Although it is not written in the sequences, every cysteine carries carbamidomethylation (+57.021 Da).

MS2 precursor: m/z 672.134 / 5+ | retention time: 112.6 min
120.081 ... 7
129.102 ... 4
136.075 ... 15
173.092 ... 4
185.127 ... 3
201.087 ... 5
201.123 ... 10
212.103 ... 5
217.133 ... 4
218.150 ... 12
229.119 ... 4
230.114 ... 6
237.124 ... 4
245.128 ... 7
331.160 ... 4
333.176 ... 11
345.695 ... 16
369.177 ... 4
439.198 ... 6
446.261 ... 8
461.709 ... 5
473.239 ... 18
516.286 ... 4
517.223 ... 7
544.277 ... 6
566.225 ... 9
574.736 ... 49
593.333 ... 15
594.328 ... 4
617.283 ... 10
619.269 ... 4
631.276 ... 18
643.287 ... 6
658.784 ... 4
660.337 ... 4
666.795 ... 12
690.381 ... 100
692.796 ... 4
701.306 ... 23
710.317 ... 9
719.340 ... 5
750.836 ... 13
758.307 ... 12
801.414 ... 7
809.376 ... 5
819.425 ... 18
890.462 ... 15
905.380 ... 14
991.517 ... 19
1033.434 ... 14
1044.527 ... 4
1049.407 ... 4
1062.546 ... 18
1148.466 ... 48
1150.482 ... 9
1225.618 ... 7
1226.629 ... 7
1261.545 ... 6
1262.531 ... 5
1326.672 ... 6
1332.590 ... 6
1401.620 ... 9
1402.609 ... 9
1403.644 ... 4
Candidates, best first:
* VENHYDFQDIASVVALTQTYATAEPFIDAK | near certain, 99%
Mods: none; Formula: C152H226N36O50; Explained intensity: 90%; Backbone bonds with an ion: 21 of 29; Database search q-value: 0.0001; From protein: Synapsin-2 (Syn2, Q63537); Position in protein: 283-312; Species: Rattus norvegicus; Stretches of unproven order: V1-E2, N3-Y5, A15-Q18, A29-K30
Ion assignments: F immonium = 120.081, y1-18 = 129.102, Y immonium = 136.075, internal-AT = 173.092, internal-IA = 185.127, internal-AE = 201.087, a2 = 201.123, internal-TQ-18 = 212.103, internal-PF-28 = 217.133, y2 = 218.150, b2 = 229.119, internal-TQ = 230.114, internal-PF = 245.128, internal-TQT = 331.160, y3 = 333.176, y6^2+ = 345.695, y4 = 446.261, internal-PFID = 473.239, b8^2+ = 517.223, internal-PFIDA = 544.277, b9-17^2+ = 566.225, b9^2+ = 574.736, y5 = 593.333, b10^2+ = 631.276, b5 = 643.287, b11^2+ = 666.795, y6 = 690.381, b12-18^2+ = 701.306, b12^2+ = 710.317, y13-17^2+ = 719.340, b13-18^2+ = 750.836, b6 = 758.307, y7-18 = 801.414, b14^2+ = 809.376, y7 = 819.425, y8 = 890.462, b7 = 905.380, y9 = 991.517, b8 = 1033.434, y10-18 = 1044.527, y10 = 1062.546, b9 = 1148.466, y11 = 1225.618, y23^2+ = 1226.629, b10 = 1261.545, y12 = 1326.672, b11 = 1332.590, b12-18 = 1401.620, b12-17 = 1402.609

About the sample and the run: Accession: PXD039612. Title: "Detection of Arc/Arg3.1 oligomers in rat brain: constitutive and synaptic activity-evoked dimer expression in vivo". The sample is from Rattus norvegicus. The proteins were cleaved with trypsin. Acquisition details: instrument Orbitrap Exploris 480, fragmentation HCD.